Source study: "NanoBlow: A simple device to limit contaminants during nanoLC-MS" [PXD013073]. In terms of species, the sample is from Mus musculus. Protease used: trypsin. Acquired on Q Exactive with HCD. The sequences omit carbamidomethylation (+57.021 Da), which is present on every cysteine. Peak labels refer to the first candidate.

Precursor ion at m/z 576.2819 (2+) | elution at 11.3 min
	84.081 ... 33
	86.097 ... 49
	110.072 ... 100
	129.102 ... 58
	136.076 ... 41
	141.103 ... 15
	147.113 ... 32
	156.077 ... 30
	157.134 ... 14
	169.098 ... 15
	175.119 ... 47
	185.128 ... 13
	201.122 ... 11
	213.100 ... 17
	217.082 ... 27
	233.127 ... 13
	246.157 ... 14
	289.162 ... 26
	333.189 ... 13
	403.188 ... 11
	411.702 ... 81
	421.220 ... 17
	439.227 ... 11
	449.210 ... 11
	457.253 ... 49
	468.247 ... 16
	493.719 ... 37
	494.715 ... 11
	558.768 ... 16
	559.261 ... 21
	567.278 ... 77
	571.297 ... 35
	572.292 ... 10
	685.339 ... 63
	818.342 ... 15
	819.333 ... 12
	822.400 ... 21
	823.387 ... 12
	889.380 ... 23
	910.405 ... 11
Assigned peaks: 175.119 = y1+ +R; 289.162 = y2+ +N; 457.253 = y4+ +PA; 571.297 = y5+ +N; 685.339 = y6+ +N; 822.400 = y7+ +H; 411.702 = y7++; 468.247 = y8++ +L; 217.082 = b2+ +ES; 403.188 = y7-NH3++; 449.210 = b4-H2O+; 567.278 = p-H2O++; 141.103 = internal PA-CO; 169.098 = internal PA; 201.122 = internal SL; 86.097 = Imm-L/I; 110.072 = Imm-H
Matches:
1. ESLHNNPANR [very strong, 99%]
Monoisotopic mass: 1150.5479 Da; Error: +1.1 ppm; Bond coverage: 7 of 9; From protein: Voltage-dependent calcium channel gamma-3 subunit (Cacng3, Q9JJV5); Precursor neutral mass: 1150.549 Da; Residues the ladder does not order: E1-S2, P7-A8